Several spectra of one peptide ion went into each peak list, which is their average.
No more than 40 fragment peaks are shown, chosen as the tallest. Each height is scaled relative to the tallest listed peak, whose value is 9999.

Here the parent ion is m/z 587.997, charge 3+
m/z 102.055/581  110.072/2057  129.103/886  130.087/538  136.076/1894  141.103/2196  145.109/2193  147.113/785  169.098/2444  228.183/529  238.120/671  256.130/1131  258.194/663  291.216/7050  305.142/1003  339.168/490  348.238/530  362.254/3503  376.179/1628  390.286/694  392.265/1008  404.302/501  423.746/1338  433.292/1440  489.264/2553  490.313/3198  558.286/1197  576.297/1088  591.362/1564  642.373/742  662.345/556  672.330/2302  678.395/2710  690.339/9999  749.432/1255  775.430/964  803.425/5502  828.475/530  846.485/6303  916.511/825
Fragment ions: 141.103: int(PA-CO), 145.109: tag ion, 169.098: int(PA), 238.120: int(PAS-H2O), 256.130: int(PAS), 291.216: y1, 305.142: b1, 362.254: y2, 376.179: b2, 423.746: y8^2+, 433.292: y3, 489.264: b3, 490.313: y4, 558.286: b4-H2O, 576.297: b4, 591.362: y5, 662.345: a5, 672.330: b5-H2O, 678.395: y6, 690.339: b5, 749.432: y7, 775.430: a6, 803.425: b6, 828.475: y8-H2O, 846.485: y8, 916.511: b7
Rank 1: (+144.10)-C(+57.02)ALSNIIPASTGAAK(+144.10) (very strong)
Elemental formula: C70[13C]6H132N20[15N]2O23S | Matched intensity: 85% | Cleavages seen: 14 of 14 | Residues the ladder does not order: none

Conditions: Origin (species): Plasmodium falciparum. Ion dissociation was performed by HCD.